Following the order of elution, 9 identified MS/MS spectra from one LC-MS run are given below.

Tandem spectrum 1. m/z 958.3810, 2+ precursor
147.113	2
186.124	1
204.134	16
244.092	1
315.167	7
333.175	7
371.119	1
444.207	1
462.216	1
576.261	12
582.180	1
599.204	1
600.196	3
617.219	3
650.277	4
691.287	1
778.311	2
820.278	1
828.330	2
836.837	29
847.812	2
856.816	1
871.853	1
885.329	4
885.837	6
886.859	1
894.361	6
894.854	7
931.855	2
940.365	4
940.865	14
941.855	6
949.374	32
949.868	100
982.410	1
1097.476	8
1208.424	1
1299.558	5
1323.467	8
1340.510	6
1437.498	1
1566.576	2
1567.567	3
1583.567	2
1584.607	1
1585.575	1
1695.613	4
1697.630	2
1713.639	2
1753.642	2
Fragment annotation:
* 147.11 = y1+
* 186.12 = y2-H2O+
* 204.13 = y2+
* 244.09 = b2+
* 315.17 = y3-H2O+
* 333.18 = y3+
* 371.12 = b4-NH3+
* 444.21 = y4-H2O+
* 462.22 = y4+
* 576.26 = y5+
* 599.20 = b6-H2O+
* 600.20 = b6-NH3+
* 617.22 = b6+
* 650.28 = y11++
* 691.29 = y6+
* 778.31 = y7+
* 828.33 = y15-NH3++
* 836.84 = y15++
* 847.81 = b15-H2O++
* 856.82 = b15++
* 885.33 = b16++
* 885.84 = y16-NH3++
* 894.36 = y16++
* 949.37 = precursor-H2O++
* 949.87 = precursor-NH3++
* 1097.48 = y9+
* 1208.42 = b11-NH3+
* 1299.56 = y11+
* 1323.47 = b12-NH3+
* 1340.51 = b12+
* 1437.50 = b13-NH3+
* 1566.58 = b14-NH3+
* 1567.57 = b14-NH3+ isotope
* 1583.57 = b14+
* 1695.61 = b15-NH3+
Best hit: QN(deam)GSNDSDRYSDNEEGK (0.99)
Intensity explained: 86% | Precursor neutral mass: 1914.747 Da

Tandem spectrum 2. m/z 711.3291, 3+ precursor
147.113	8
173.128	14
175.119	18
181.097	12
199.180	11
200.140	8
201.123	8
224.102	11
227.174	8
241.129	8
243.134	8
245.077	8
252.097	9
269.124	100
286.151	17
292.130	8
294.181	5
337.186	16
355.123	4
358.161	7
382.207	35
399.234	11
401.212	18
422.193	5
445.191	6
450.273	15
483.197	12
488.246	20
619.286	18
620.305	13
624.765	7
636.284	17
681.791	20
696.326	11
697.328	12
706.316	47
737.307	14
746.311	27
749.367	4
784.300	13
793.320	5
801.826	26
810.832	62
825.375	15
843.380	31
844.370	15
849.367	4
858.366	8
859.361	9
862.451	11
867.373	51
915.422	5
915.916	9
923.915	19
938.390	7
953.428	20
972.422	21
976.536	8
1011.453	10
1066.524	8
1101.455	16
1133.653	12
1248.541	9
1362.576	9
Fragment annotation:
* 175.12 = y1+
* 199.18 = int LL-CO
* 227.17 = int LL
* 243.13 = int LE
* 269.12 = b2-NH3+
* 286.15 = b2+
* 382.21 = b3-NH3+
* 399.23 = b3+
* 401.21 = y3+
* 422.19 = y7++
* 488.25 = y4+
* 619.29 = y5+
* 624.77 = y10++
* 681.79 = y11++
* 706.32 = y6+
* 737.31 = y12-H2O++
* 746.31 = y12++
* 801.83 = y13-H2O++
* 810.83 = y13++
* 843.38 = y7+
* 858.37 = y14-H2O++
* 867.37 = y14++
* 923.92 = y15++
* 972.42 = y8+
* 1101.46 = y9+
* 1248.54 = y10+
* 1362.58 = y11+
Best hit: (carb)-KNLLEENFEEHSMSPER (0.98)
Intensity explained: 63% | Precursor neutral mass: 2130.965 Da

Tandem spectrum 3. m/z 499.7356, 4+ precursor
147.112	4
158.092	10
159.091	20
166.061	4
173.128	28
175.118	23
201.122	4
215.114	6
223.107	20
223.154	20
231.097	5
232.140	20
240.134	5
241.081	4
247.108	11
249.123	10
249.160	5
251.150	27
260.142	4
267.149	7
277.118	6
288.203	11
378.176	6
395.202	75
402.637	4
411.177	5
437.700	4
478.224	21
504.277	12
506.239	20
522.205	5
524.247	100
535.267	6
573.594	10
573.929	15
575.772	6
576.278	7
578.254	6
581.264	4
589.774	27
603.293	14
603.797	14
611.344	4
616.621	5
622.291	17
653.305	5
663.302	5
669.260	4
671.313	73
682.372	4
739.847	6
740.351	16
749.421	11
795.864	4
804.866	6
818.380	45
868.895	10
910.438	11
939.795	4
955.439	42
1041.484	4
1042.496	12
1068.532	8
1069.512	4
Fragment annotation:
* 158.09 = y1-NH3+
* 159.09 = Imm-W
* 175.12 = y1+
* 215.11 = y2-NH3+
* 223.15 = int HI-CO
* 232.14 = y2+
* 249.12 = int FE-CO
* 251.15 = int HI
* 260.14 = b2+
* 277.12 = int FE
* 378.18 = y3-NH3+
* 395.20 = y3+
* 411.18 = int SWH
* 478.22 = y7++
* 506.24 = y4-H2O+
* 524.25 = y4+
* 581.26 = b9-NH3++
* 589.77 = b9++
* 603.29 = y9++
* 603.80 = y9++ isotope
* 622.29 = y14+++
* 653.31 = y5-H2O+
* 663.30 = b10++
* 671.31 = y5+
* 739.85 = y11++
* 795.86 = y12-NH3++
* 818.38 = y6+
* 868.90 = y13++
* 955.44 = y7+
* 1041.48 = b8+
* 1068.53 = y8+
Best hit: MKEESWHIHFFEYGR (0.99)
Intensity explained: 71% | Precursor neutral mass: 1994.913 Da

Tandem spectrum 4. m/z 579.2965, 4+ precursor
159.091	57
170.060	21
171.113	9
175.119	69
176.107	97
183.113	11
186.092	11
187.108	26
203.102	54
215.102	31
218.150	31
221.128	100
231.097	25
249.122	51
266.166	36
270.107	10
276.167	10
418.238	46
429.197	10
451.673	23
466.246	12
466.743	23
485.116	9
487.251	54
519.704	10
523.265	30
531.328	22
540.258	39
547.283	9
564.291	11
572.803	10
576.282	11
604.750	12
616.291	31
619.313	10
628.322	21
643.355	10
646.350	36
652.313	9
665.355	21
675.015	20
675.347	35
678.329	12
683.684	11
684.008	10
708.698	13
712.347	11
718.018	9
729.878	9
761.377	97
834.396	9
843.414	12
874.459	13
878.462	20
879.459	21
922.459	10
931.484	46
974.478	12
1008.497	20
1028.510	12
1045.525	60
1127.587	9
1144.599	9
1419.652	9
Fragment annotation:
* 159.09 = Imm-W
* 171.11 = int GI
* 175.12 = y1+
* 266.17 = y4++
* 418.24 = y3+
* 466.25 = y8++
* 523.27 = y9++
* 531.33 = y4+
* 564.29 = y10-NH3++
* 572.80 = y10++
* 628.32 = y11-NH3++
* 646.35 = y5+
* 675.02 = y17+++
* 675.35 = y17+++ isotope
* 708.70 = y18+++
* 712.35 = b12-NH3++
* 729.88 = y12++
* 761.38 = y6+
* 874.46 = y7+
* 931.48 = y8+
* 1028.51 = y9-NH3+
* 1045.53 = y9+
* 1144.60 = y10+
Best hit: (carb)-FTGIKHEWQVNGLDDIKDR (0.99)
Intensity explained: 42% | Precursor neutral mass: 2313.157 Da

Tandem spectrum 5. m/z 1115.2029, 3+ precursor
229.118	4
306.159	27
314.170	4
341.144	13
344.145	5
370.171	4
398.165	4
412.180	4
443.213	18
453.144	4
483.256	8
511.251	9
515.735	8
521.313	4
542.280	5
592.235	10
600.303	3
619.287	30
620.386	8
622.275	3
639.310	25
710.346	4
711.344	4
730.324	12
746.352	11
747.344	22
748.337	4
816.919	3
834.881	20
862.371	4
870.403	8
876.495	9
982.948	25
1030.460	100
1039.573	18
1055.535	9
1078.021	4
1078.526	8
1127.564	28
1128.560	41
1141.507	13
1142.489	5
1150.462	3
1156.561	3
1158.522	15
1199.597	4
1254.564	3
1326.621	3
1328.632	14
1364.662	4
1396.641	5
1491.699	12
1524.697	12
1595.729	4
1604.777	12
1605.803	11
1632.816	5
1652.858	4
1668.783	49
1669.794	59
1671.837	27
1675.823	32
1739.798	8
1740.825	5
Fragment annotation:
* 306.16 = y2+
* 314.17 = int ELA
* 341.14 = int PDQ
* 398.17 = int PDQG
* 412.18 = int APDQ
* 453.14 = int C(cam)YE
* 511.25 = int PDQGL
* 515.74 = y9++
* 521.31 = b4+
* 600.30 = b9++
* 619.29 = y5+
* 620.39 = b5+
* 639.31 = int PDQGLQ
* 730.32 = y6-NH3+
* 746.35 = b11++
* 747.34 = y6+
* 834.88 = y15++
* 862.37 = y7+
* 870.40 = y16++
* 876.50 = b7+
* 982.95 = y18-NH3++
* 1030.46 = y9+
* 1039.57 = b8+
* 1158.52 = y10+
* 1199.60 = b9+
* 1254.56 = y11-NH3+
* 1328.63 = y12+
* 1491.70 = b11+
* 1604.78 = b12+
* 1675.82 = b13+
* 1739.80 = y16+
Best hit: (carb)-VLHKVQQYC(cam)YELAPDQGLQPADQPTDMR (0.99)
Intensity explained: 56% | Precursor neutral mass: 3342.587 Da

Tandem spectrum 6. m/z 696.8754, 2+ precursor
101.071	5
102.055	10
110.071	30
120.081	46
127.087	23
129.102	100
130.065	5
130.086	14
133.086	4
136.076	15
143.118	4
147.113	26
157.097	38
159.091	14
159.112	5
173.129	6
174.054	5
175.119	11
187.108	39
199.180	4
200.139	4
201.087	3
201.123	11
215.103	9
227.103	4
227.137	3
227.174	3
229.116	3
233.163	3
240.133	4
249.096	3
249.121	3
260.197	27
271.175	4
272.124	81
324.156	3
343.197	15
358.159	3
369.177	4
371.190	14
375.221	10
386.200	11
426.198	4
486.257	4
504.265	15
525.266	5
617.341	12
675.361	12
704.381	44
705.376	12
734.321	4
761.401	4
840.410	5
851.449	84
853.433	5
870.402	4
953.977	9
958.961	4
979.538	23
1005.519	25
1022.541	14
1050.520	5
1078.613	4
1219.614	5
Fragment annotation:
* 102.06 = Imm-E
* 120.08 = Imm-F
* 129.10 = a2+
* 130.09 = y1-NH3+
* 147.11 = y1+
* 157.10 = b2+
* 173.13 = int SI-CO
* 187.11 = int VD-CO
* 201.12 = int SI
* 215.10 = int VD
* 229.12 = int DL
* 260.20 = y2+
* 271.18 = int VK(carb)
* 272.12 = b3+
* 343.20 = a4+
* 358.16 = int IED
* 371.19 = b4+
* 375.22 = y3+
* 386.20 = int DVK(carb)
* 486.26 = y4-H2O+
* 504.27 = y4+
* 525.27 = b5-NH3+
* 704.38 = y6+
* 851.45 = y7+
* 1005.52 = y8-NH3+
* 1022.54 = y8+
* 1219.61 = y10-NH3+
Best hit: GVDVK(carb)FSIEDLK (0.99)
Intensity explained: 71% | Precursor neutral mass: 1391.736 Da

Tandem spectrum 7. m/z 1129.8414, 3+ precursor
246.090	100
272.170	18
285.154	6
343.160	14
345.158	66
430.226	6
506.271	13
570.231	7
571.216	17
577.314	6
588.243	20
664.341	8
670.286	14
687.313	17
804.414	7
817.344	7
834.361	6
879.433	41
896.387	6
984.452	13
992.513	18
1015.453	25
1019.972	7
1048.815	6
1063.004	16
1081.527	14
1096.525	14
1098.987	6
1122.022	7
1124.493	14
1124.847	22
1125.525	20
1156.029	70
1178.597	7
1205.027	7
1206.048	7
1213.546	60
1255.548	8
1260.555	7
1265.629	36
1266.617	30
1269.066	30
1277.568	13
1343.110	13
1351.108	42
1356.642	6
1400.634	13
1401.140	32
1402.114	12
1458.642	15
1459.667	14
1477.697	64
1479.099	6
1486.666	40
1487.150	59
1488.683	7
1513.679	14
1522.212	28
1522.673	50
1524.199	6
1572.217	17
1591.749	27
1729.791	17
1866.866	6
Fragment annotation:
* 246.09 = b2+
* 272.17 = y2+
* 285.15 = int NVA
* 343.16 = int VAGD
* 345.16 = b3+
* 506.27 = y4+
* 570.23 = b6-H2O+
* 571.22 = b6-NH3+
* 577.31 = y5+
* 588.24 = b6+
* 664.34 = y6+
* 670.29 = b7-NH3+
* 687.31 = b7+
* 817.34 = b8-NH3+
* 879.43 = y8+
* 992.51 = y9+
* 1063.00 = y19++
* 1156.03 = y21++
* 1178.60 = y10+
* 1205.03 = y22-NH3++
* 1213.55 = y22++
* 1265.63 = y11+
* 1269.07 = y23-NH3++
* 1277.57 = y23++
* 1351.11 = y24++
* 1400.63 = y25++
* 1401.14 = y25++ isotope
* 1477.70 = y13+
* 1486.67 = y27++
* 1513.68 = y28-NH3++
* 1591.75 = y14+
Best hit: MNVAGDVFQN(deam)GESATHHNPDSWISQSASFPR (0.90); or MNVAGDVFQNGESATHHN(deam)PDSWISQSASFPR (0.05)
The doubt is over which residue is modified.
Intensity explained: 64% | Precursor neutral mass: 3386.502 Da

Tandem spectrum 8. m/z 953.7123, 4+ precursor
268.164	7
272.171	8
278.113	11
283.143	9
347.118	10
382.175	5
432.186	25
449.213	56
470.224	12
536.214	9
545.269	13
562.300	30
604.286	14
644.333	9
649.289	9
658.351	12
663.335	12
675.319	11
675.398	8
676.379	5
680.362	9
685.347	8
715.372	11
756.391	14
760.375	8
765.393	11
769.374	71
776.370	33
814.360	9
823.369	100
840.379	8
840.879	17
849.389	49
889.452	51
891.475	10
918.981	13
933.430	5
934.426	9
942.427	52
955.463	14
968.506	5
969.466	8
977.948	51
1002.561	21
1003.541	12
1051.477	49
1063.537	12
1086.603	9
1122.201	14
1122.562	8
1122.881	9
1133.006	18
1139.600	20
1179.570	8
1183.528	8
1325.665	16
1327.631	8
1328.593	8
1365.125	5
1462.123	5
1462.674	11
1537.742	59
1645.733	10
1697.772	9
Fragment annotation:
* 268.16 = int PVA
* 272.17 = y2+
* 347.12 = int WC(cam)
* 382.18 = int YFA
* 432.19 = b3-NH3+
* 449.21 = b3+
* 470.22 = int PVASD
* 545.27 = b4-NH3+
* 562.30 = b4+
* 604.29 = y5+
* 649.29 = int PDGEHI
* 658.35 = b5-NH3+
* 663.34 = y12++
* 675.32 = y6+
* 680.36 = b12++
* 715.37 = b13-NH3++
* 760.38 = y14-H2O++
* 765.39 = b14-H2O++
* 769.37 = y14++
* 776.37 = y7+
* 840.38 = y15-H2O++
* 840.88 = y15-NH3++
* 849.39 = y15++
* 889.45 = y8+
* 933.43 = y16-H2O++
* 942.43 = y16++
* 977.95 = y17++
* 1051.48 = y18++
* 1122.56 = y10-NH3+
* 1133.01 = y19++
* 1139.60 = y10+
* 1183.53 = y20++
* 1325.67 = y12+
* 1328.59 = b23-NH3++
* 1537.74 = y14+
* 1697.77 = y15+
Best hit: (carb)-NYKLISKPVASDSTYFAWC(cam)PDGEHILTATC(cam)APR (0.98)
Intensity explained: 68% | Precursor neutral mass: 3810.820 Da

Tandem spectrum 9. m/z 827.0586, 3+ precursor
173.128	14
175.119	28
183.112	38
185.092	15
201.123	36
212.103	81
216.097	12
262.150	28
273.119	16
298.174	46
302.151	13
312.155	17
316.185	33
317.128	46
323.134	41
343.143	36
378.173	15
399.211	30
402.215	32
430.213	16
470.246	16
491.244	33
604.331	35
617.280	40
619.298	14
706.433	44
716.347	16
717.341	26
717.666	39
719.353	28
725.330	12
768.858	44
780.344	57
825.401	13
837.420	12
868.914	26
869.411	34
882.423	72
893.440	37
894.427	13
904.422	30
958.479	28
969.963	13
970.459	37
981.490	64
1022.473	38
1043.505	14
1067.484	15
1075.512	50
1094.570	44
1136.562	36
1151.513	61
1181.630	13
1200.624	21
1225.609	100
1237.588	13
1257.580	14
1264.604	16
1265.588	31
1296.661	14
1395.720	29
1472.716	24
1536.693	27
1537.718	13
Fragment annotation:
* 173.13 = a2+
* 175.12 = y1+
* 183.11 = b2-H2O+
* 201.12 = b2+
* 262.15 = y2+
* 273.12 = int SGQ
* 312.16 = b3-H2O+
* 317.13 = int NMA
* 343.14 = int PNM
* 399.21 = y3+
* 470.25 = y4+
* 617.28 = y5+
* 716.35 = y12-H2O++
* 717.34 = y19+++
* 768.86 = y13++
* 780.34 = y6+
* 825.40 = y14++
* 868.91 = y15++
* 869.41 = y15++ isotope
* 893.44 = y7+
* 904.42 = y16++
* 958.48 = y8-CH4SO+
* 969.96 = y17++
* 1022.47 = y8+
* 1043.51 = y19-CH4SO++
* 1075.51 = y19++
* 1151.51 = y9+
* 1264.60 = y10+
* 1472.72 = y13-CH4SO+
* 1536.69 = y13+
Best hit: LSEPNMASISGQLEELYM(ox)AHSR (0.99)
Intensity explained: 46% | Precursor neutral mass: 2478.154 Da

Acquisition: The sample material stems from Homo sapiens. Cleavage enzyme: trypsin. Fragmentation type: HCD.